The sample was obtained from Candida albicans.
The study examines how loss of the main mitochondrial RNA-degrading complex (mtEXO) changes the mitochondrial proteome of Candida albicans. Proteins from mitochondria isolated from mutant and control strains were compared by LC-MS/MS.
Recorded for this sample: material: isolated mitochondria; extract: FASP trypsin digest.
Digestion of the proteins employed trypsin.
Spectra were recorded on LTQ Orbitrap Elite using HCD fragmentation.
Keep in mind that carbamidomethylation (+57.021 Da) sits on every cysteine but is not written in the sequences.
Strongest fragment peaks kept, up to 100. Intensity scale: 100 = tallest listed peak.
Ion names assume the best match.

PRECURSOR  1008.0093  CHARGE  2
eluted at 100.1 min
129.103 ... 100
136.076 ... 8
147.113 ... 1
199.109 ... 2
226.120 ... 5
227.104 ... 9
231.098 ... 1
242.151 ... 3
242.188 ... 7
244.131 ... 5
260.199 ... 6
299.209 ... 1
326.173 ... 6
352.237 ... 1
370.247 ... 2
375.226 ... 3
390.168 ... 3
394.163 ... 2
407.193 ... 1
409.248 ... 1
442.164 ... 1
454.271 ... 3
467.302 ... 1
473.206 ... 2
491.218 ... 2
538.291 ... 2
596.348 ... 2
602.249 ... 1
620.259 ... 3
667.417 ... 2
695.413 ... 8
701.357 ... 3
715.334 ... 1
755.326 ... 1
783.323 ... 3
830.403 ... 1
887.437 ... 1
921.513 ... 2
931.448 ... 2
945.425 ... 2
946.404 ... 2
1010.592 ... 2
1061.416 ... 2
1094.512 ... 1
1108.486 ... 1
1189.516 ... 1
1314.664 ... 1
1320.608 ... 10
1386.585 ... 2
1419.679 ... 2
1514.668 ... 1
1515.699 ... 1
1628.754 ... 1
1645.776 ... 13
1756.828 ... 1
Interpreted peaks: y2 = 260.20 | y3 = 375.23 | y4 = 538.29 | y5 = 701.36 | y6 = 830.40 | y7 = 931.45 | y8 = 1094.51 | y10 = 1320.61 | y11 = 1419.68 | y13 = 1645.78 | y14^2 = 887.44 | b3 = 242.15 | b4 = 370.25 | b5 = 467.30 | b6 = 596.35 | b7 = 695.41 | b9 = 921.51 | b12 = 1314.66 | y2-H2O = 242.19 | y13-NH3 = 1628.75 | y14-NH3 = 1756.83 | b4-H2O = 352.24 | a7 = 667.42 | int GLK = 299.21 | int PEV = 326.17 | int PEY = 390.17 | int EYT = 394.16 | int YDK = 407.19 | int YYD = 442.16 | int KPEV = 454.27 | int PEYT = 491.22 | int PEYTE = 620.26 | int PEVPEY = 715.33 | int PEYTEY = 783.32 | Imm-Y = 136.08
Candidate sequences:
1. AGLKPEVPEYTEYYDKL | 0.99
Modified residues: none
Cleavages seen: 12 of 16
Organism: Candida albicans